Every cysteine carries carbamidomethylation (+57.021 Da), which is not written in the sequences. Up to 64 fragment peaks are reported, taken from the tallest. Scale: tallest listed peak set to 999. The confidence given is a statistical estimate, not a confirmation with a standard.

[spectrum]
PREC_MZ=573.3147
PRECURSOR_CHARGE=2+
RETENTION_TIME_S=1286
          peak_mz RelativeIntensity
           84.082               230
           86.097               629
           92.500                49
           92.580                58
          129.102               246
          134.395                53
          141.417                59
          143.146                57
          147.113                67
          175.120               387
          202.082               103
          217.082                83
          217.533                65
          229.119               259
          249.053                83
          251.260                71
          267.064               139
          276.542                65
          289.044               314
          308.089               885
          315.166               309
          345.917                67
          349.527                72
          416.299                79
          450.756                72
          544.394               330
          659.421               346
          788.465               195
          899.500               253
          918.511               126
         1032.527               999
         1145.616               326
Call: LDEEDKLKR
Certainty: 0.99
Mods: none | Molecular formula: C48H84N14O18 | Matched intensity: 57% | Backbone bonds with an ion: 7 of 8 | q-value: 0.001 | From protein: Kynureninase (Kynu, P70712) | Residues: 33-41 | Species: Rattus norvegicus | Observed mass: 1144.615 Da | Residues whose order the peaks leave open: L7-K8
Fragment annotation: 84.082 imm(K-NH3) | 86.097 imm(L/I) | 175.120 y1 | 229.119 b2 | 416.299 y3 | 544.394 y4 | 659.421 y5 | 788.465 y6 | 899.500 y7-H2O | 1032.527 y8 | 1145.616 precursor

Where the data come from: Material from Rattus norvegicus was analysed. The study asks which liver proteins are substrates of endosomal microautophagy versus chaperone-mediated autophagy. Cytosol, late endosomes/multivesicular bodies and CMA-active lysosomes were purified from rat liver, and Hsc70-interacting proteins were pulled down with anti-Hsc70 antibodies (isotype IgG as control) and compared across compartments. Experimental condition: material: liver subcellular fraction; extract: co-immunoprecipitation. The digestion used trypsin.